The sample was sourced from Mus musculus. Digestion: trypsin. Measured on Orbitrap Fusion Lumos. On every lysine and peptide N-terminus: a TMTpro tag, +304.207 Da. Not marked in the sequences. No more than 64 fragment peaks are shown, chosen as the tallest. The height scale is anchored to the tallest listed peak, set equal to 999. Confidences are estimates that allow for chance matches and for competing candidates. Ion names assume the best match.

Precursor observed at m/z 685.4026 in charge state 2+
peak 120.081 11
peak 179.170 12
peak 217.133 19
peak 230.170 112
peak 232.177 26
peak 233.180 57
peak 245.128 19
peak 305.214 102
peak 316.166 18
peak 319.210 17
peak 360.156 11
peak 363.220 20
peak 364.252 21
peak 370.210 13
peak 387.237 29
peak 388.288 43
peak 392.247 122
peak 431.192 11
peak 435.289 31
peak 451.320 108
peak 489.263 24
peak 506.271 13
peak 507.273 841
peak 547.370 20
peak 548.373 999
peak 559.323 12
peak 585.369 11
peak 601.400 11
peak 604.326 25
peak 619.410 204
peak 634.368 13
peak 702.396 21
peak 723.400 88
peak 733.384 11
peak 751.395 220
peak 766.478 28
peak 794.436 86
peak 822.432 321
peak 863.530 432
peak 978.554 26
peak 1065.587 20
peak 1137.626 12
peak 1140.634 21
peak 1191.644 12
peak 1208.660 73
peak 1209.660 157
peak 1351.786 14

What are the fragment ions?
451.320 = y1 | 548.373 = y2 | 619.410 = y3 | 766.478 = y4 | 863.530 = y5 | 978.554 = y6 | 392.247 = b1 | 507.273 = b2 | 604.326 = b3 | 751.395 = b4 | 822.432 = b5 | 601.400 = y3-H2O | 489.263 = b2-H2O | 733.384 = b4-H2O | 364.252 = a1 | 723.400 = a4 | 794.436 = a5 | 217.133 = internal-PF-CO | 245.128 = internal-PF | 316.166 = internal-PFA | 360.156 = internal-DPF | 431.192 = internal-DPFA | 120.081 = F immonium | 305.214 = tag ion

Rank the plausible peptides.
SDPFAPK (prob. 99%)

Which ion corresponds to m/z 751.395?
Identity of m/z 751.395: b4 - the first 4 residues (SDPF), charge 1+.

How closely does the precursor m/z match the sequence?
Calc. m/z 685.4022, error +0.6 ppm.